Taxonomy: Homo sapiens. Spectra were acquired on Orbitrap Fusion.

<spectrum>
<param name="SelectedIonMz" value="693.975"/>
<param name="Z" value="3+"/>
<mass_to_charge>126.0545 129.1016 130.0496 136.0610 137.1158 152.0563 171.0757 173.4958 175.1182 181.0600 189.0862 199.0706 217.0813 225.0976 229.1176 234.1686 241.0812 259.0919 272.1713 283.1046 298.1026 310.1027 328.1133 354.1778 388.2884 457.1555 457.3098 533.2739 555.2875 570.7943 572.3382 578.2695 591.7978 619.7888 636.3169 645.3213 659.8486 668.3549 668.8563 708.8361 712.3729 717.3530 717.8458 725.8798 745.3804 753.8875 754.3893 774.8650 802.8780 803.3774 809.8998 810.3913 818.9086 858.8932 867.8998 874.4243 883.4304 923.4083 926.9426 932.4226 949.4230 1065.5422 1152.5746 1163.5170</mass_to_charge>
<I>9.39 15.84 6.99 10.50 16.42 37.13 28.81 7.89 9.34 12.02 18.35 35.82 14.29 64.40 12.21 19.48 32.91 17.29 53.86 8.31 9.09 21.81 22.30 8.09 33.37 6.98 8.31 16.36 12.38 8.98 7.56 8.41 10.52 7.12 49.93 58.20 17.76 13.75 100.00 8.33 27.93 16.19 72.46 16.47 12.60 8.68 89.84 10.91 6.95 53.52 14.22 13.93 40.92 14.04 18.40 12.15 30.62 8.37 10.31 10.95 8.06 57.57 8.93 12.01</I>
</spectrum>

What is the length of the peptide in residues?
It contains 18 residues.

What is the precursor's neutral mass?
Taking the proton mass 1.00728 off the m/z and then multiplying by 3 gives 2078.903 Da.

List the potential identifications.
ESEEGNPVR[Label:13C(6)15N(4)]GSEEDS[Phospho]PK[Label:13C(6)15N(2)]K[Label:13C(6)15N(2)]
Chance of being right: 99%

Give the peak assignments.
m/z 668.8563: y12-H3PO4²⁺
m/z 754.3893: y14-H3PO4²⁺
m/z 717.8458: y12²⁺
m/z 803.3774: y14²⁺
m/z 818.9086: y15-H3PO4²⁺
m/z 199.0706: b2-H2O
m/z 388.2884: y3
m/z 241.0812: EE-H2O internal
m/z 883.4304: y16-H3PO4²⁺
m/z 328.1133: b3-H2O
m/z 234.1686: PK[Label:13C(6)15N(2)] internal
m/z 867.8998: y15²⁺
m/z 189.0862: a2
m/z 259.0919: EE internal
m/z 725.8798: y13-H3PO4²⁺
m/z 137.1158: y1-H2O
m/z 217.0813: b2
m/z 858.8932: y15-H2O²⁺
m/z 555.2875: y4
m/z 932.4226: y16²⁺
m/z 774.8650: y13²⁺
m/z 926.9426: y17-H3PO4²⁺
m/z 570.7943: y10-H3PO4²⁺
m/z 923.4083: y16-H2O²⁺
m/z 708.8361: y12-H2O²⁺
m/z 457.3098: y4-H3PO4
m/z 572.3382: y5-H3PO4
m/z 619.7888: y10²⁺
m/z 457.1555: b4-H2O

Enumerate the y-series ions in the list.
y3, y4, y10, y12, y13, y14, y15 and y16.